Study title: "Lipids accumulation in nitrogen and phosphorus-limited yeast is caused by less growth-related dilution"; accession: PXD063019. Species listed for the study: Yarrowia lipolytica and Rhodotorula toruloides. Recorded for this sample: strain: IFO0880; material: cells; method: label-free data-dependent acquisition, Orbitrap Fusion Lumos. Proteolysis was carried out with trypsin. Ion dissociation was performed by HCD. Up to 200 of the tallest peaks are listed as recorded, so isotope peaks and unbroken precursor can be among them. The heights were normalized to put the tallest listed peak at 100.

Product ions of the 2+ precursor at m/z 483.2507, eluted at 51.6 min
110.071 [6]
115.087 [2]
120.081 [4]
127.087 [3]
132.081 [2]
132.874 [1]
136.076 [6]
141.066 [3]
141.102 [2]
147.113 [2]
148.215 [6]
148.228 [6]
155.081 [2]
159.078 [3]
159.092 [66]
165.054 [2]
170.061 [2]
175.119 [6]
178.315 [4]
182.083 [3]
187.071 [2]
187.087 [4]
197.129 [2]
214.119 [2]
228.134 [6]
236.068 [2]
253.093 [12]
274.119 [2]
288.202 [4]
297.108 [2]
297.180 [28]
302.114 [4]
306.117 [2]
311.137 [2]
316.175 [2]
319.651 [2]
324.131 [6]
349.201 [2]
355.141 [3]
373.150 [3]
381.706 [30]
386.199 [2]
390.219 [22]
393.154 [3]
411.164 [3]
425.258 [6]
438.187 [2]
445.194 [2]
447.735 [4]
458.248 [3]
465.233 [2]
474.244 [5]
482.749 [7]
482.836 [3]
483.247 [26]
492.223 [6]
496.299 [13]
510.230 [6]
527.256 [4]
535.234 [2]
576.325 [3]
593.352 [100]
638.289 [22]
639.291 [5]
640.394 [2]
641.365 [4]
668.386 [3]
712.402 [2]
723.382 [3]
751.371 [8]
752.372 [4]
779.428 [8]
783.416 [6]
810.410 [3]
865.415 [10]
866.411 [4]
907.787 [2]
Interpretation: ADWPAHIR
Conf.: 99%
Molecular formula: C44H64N14O11
Calculated monoisotopic mass: 964.4879 Da
Precursor mass error: -1.1 ppm
Observed mass: 964.487 Da
Specificity: one end was not made by the enzyme
Order not shown by the fragments: none
Interpreted peaks:
175.119  y1
288.202  y2
425.258  y3
496.299  y4
593.352  y5
297.180  y5(2+)
779.428  y6
390.219  y6(2+)
447.735  y7(2+)
187.071  b2
373.150  b3
576.325  y5-NH3
381.706  y6-NH3(2+)
355.141  b3-H2O
159.078  a2
474.244  prec-H2O(2+)
274.119  internal-DW-CO
302.114  internal-DW
110.071  imm(H)
159.092  imm(W)